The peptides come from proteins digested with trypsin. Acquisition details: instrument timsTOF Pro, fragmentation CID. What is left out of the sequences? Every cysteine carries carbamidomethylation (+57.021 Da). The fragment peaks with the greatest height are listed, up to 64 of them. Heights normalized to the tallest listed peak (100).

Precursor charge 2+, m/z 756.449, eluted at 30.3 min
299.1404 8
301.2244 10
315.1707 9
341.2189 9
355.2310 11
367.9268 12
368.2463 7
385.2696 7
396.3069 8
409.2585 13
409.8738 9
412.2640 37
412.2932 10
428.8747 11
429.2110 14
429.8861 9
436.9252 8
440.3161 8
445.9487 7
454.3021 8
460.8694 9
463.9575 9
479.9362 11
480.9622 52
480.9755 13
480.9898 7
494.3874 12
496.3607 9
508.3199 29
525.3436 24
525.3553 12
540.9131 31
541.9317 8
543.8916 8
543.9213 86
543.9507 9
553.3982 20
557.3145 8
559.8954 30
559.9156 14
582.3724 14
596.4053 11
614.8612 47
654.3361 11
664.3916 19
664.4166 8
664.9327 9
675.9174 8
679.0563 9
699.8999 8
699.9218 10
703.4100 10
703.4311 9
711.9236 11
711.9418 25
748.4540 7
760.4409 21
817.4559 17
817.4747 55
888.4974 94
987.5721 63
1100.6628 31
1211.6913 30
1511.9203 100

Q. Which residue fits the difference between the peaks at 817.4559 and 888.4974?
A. Observed difference: 71.0415. Matching residue: alanine (A). Residue mass: 71.0371.

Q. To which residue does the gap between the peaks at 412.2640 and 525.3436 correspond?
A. The residue mass of leucine or isoleucine (L/I) is 113.0841, which matches the gap of 113.0796.

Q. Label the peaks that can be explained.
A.
m/z 703.4100: y7
m/z 760.4409: y8 +G
m/z 817.4559: y9 +G
m/z 888.4974: y10 +A
m/z 987.5721: y11 +V
m/z 1100.6628: y12 +L
m/z 614.8612: y13^2 +Q
m/z 664.3916: y14^2 +V
m/z 699.8999: y15^2 +A
m/z 412.2640: b4
m/z 525.3436: b5 +L
m/z 315.1707: y3-NH3
m/z 1211.6913: y13-NH3
m/z 508.3199: b5-NH3
m/z 341.2189: int(VQL)

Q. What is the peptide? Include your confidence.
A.
* LAVQLVAGGSGVKNAK, probability 0.99

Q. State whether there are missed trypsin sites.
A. 1, after K13.